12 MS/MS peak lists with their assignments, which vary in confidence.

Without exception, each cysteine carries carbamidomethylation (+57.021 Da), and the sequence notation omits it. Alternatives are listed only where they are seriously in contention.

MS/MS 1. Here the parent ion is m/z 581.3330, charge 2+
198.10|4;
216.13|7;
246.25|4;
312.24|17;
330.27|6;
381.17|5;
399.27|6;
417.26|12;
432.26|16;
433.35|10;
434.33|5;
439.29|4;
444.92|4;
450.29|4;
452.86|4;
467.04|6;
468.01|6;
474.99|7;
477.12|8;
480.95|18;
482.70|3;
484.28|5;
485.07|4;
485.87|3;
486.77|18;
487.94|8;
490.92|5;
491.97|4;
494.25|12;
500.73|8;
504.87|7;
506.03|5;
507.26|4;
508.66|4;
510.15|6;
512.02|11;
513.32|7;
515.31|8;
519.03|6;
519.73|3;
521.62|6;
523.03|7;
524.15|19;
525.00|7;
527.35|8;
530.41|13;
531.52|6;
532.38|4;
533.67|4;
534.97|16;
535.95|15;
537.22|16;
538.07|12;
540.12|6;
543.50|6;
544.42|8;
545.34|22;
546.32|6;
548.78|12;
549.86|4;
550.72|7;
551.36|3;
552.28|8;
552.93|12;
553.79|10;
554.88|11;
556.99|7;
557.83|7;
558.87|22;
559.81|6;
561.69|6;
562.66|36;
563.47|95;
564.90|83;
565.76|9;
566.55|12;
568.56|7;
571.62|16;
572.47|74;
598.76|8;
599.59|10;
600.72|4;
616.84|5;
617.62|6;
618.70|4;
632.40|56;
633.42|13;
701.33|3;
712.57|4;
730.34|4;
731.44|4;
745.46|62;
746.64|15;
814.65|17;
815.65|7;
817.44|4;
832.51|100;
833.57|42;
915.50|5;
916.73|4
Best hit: DKTSIRNTVK
P(correct): 0.80
Alternatives: none close
Peak labels: a(2)+ = 216.13; y(2)+ = 246.25; b(4)+ = 432.26; y(9)++ = 524.15; b(5)-H2O+ = 527.35; b(5)+ = 545.34; b(5)+ M+1 = 546.32; precursor-H2O++ = 572.47; b(6)+ = 701.33; y(7)+ = 817.44

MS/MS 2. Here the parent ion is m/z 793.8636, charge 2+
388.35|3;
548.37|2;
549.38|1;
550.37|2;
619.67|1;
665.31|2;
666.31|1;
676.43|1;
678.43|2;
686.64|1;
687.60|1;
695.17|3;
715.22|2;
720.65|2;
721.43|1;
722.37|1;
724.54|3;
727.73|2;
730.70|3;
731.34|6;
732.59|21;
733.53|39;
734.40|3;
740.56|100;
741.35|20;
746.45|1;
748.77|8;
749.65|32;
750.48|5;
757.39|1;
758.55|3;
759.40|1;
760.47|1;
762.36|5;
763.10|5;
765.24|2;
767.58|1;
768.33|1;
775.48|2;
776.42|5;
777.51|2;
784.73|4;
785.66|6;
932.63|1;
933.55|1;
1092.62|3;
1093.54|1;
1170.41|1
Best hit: unidentified

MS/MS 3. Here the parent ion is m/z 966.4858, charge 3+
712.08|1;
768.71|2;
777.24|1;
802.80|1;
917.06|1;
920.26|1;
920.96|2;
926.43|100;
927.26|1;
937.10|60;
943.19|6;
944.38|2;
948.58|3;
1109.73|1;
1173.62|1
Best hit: unassigned

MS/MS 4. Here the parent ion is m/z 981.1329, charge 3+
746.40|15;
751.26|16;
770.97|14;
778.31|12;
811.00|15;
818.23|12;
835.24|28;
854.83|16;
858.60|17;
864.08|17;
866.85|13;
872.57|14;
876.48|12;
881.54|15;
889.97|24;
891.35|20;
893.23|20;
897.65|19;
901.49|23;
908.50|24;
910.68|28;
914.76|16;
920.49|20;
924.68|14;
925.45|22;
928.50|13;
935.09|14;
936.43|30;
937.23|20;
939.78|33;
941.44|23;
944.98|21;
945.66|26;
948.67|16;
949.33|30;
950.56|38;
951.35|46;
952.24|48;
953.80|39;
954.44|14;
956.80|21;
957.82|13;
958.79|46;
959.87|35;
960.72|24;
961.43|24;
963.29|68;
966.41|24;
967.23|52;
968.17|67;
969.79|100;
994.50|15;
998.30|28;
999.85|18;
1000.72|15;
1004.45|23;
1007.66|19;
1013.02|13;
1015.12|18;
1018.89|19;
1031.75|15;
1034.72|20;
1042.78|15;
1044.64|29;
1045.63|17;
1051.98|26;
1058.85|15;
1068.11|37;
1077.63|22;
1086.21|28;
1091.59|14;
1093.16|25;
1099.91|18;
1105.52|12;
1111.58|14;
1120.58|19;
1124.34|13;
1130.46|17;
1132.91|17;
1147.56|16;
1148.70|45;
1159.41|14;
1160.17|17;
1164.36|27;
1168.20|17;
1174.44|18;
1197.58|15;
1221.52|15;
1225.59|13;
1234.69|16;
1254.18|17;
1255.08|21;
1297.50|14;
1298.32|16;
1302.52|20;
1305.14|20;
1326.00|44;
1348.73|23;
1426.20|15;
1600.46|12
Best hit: unknown

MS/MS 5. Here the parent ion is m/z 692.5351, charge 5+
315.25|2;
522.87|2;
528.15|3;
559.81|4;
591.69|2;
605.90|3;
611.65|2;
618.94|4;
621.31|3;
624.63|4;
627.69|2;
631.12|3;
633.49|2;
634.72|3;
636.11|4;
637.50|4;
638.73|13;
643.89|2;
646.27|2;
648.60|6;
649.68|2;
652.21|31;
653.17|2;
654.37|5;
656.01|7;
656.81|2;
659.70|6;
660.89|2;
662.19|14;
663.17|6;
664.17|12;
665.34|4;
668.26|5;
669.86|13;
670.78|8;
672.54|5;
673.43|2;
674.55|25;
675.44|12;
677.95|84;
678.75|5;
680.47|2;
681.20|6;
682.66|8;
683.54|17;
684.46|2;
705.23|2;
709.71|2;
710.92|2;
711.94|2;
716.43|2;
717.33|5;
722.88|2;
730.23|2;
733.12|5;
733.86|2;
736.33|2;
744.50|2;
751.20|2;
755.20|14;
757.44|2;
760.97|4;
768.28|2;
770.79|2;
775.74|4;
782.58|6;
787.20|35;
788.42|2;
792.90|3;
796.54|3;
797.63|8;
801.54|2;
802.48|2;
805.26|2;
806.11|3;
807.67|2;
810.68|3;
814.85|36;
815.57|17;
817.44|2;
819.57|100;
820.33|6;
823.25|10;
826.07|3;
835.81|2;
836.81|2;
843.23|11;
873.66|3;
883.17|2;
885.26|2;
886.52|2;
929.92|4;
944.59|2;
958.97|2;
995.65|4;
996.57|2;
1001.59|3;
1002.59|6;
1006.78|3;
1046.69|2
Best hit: no confident match

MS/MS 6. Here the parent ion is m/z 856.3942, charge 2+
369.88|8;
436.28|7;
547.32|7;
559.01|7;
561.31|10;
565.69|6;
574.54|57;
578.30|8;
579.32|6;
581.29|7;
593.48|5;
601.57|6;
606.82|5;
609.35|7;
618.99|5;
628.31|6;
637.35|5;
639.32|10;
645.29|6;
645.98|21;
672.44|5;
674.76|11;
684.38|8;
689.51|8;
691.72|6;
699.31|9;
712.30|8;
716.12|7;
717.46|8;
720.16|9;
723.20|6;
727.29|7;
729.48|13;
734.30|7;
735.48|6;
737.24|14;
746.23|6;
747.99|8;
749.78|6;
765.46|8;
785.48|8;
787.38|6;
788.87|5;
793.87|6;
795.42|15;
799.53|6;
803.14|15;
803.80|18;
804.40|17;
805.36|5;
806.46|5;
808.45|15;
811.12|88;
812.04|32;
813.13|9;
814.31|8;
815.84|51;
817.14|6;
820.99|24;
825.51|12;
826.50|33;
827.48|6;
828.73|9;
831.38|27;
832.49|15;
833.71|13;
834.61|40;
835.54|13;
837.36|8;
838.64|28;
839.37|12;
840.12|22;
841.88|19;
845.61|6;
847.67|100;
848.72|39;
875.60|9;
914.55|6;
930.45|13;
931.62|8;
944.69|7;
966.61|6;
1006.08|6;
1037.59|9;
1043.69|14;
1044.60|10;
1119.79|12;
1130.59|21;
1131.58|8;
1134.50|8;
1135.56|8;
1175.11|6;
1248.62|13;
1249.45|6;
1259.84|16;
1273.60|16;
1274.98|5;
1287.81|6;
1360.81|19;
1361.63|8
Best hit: no confident match

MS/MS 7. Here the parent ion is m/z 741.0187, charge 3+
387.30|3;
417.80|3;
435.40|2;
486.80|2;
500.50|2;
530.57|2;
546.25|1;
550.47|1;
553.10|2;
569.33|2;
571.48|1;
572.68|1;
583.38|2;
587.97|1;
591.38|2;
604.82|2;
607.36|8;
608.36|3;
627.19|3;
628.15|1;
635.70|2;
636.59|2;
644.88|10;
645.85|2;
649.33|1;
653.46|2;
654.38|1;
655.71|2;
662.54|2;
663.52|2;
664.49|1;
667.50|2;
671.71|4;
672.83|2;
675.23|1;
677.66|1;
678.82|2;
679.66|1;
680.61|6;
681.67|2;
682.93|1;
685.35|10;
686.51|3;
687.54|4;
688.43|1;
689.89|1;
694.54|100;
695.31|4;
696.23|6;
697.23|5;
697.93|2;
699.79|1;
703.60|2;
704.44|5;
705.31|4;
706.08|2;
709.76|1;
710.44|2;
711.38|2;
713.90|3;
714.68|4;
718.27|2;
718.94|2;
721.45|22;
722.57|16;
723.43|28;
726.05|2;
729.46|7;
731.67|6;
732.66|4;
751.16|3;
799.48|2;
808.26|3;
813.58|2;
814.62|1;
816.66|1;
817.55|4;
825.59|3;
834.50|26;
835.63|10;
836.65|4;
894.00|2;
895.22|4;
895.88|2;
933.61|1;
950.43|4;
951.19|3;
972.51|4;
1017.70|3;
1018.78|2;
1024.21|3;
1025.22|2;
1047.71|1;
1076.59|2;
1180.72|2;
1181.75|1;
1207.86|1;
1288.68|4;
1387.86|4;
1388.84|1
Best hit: (pyro)-QVEKDLEM(ox)SDNVLNGDLFR
P(correct): 0.99
Alternatives: none close
Peak labels: y(7)++ = 417.80; y(3)+ = 435.40; b(5)+ = 583.38; y(5)+ = 607.36; y(5)+ M+1 = 608.36; b(11)++ = 644.88; b(12)-H2O++ = 685.35; b(12)++ = 694.54; y(6)+ = 721.45; b(7)+ = 825.59; y(7)+ = 834.50; y(7)+ M+1 = 835.63; b(16)++ = 894.00; b(17)++ = 950.43; b(8)+ = 972.51; b(18)++ = 1024.21; b(11)+ = 1288.68

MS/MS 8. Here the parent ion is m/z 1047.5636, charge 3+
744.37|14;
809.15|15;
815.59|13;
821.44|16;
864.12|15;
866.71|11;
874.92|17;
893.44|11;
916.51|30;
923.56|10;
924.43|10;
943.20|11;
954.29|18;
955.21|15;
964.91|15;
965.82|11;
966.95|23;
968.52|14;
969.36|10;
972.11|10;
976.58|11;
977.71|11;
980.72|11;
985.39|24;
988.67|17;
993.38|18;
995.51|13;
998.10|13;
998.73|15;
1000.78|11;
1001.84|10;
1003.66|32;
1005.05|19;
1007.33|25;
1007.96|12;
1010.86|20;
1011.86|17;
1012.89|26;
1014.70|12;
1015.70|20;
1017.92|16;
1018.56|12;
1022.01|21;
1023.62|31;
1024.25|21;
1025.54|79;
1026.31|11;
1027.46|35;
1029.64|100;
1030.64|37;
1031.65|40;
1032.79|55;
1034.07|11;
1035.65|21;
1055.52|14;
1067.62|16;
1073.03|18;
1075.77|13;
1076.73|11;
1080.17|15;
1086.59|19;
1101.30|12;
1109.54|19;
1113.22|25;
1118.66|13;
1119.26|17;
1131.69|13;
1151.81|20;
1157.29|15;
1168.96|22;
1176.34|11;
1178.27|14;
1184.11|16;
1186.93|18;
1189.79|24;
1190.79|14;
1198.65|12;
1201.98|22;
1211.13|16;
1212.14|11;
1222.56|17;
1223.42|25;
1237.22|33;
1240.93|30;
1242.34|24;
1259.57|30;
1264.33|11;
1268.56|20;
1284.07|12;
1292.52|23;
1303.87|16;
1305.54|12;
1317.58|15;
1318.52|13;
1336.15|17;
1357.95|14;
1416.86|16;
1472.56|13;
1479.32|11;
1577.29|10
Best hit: IVDVMTQENLITAPVNTTLEEAEKILQK
P(correct): 0.60
Alternatives: none close
Peak labels: b(8)+ = 916.51; y(17)++ = 943.20; b(19)++ = 1027.46; y(20)++ = 1113.22

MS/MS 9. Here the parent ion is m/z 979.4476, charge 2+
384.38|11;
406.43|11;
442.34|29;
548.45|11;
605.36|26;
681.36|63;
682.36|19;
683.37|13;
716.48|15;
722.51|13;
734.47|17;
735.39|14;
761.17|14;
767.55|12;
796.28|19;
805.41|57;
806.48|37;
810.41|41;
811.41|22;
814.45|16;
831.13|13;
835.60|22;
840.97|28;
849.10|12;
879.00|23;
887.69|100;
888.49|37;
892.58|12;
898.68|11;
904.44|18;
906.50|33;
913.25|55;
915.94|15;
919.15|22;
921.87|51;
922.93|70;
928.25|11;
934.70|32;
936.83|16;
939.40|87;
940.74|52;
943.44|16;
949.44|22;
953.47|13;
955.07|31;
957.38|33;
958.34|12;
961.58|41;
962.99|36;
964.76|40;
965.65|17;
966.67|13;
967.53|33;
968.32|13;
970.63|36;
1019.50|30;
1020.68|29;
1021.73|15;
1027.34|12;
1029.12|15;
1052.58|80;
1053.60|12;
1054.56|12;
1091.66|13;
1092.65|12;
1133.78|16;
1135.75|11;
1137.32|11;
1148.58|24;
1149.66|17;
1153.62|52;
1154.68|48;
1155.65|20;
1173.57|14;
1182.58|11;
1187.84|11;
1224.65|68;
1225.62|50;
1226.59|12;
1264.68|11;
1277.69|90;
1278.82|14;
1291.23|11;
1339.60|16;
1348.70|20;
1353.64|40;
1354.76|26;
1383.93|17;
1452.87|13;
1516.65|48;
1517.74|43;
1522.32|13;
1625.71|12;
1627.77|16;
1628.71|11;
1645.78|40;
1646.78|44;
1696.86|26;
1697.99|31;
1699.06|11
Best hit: no reliable match

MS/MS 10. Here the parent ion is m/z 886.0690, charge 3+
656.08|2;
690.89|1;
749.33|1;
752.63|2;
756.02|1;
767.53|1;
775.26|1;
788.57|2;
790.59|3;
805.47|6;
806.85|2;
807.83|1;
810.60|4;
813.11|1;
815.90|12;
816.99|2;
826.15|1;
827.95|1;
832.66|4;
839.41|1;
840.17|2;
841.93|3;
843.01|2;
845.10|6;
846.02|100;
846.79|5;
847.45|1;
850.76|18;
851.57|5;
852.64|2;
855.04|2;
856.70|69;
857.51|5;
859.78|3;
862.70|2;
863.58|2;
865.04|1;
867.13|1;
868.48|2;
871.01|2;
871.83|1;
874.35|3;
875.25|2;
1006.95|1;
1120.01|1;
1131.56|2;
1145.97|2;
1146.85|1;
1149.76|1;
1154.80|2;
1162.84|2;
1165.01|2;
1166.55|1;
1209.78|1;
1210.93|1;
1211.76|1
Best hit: unassigned

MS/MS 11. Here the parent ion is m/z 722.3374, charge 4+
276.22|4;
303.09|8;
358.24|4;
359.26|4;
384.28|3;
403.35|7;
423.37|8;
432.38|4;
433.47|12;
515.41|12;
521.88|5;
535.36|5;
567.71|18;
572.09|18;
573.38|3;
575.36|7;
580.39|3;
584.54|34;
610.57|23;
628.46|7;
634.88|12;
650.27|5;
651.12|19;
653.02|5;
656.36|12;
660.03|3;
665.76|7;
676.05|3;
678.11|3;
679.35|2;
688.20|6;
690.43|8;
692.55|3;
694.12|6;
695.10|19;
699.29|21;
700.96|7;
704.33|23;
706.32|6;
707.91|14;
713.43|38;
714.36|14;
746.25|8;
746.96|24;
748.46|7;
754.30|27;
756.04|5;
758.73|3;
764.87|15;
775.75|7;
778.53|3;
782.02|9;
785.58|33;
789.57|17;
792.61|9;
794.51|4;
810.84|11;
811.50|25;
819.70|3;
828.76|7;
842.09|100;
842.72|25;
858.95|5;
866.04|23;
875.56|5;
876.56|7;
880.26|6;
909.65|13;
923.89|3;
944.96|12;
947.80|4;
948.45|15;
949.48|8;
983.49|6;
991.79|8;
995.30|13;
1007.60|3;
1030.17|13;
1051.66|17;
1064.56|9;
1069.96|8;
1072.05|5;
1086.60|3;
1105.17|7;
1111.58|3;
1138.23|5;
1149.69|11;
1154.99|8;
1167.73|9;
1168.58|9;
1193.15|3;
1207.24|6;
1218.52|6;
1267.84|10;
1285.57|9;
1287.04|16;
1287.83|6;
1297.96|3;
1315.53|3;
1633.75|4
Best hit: no confident match

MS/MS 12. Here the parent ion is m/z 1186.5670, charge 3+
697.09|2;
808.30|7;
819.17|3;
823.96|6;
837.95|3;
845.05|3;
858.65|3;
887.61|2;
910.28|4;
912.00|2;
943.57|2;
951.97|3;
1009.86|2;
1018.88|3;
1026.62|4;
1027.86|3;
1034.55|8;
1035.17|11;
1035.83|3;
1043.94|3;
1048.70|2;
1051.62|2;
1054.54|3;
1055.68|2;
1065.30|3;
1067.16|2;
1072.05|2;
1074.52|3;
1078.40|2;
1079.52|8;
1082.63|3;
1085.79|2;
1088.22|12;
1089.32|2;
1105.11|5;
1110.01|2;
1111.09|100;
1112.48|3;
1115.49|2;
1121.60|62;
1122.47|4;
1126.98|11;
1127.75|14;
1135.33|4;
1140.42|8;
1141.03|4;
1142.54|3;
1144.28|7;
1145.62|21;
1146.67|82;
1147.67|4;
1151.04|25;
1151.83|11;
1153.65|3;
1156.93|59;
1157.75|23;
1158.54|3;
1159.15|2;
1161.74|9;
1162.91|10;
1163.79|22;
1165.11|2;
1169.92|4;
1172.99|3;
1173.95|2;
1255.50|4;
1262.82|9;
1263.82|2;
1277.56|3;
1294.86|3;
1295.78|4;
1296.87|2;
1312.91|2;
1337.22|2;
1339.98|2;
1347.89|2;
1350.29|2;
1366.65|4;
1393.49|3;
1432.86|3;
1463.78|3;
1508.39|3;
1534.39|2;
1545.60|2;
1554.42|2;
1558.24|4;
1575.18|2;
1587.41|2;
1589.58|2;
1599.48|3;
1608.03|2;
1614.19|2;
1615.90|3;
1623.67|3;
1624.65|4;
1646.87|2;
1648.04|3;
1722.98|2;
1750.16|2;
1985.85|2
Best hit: not identified

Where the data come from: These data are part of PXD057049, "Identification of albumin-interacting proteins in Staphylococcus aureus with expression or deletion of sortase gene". The sample was taken from Staphylococcus aureus. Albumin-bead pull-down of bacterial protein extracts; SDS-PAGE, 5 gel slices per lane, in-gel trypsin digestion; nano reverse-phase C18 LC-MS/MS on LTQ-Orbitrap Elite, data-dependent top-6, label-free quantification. Proteolytic enzyme: trypsin. Mass spectrometer: LTQ Orbitrap Elite. Fragmentation method: CID. The fragment scans are low resolution (about ±0.5 m/z).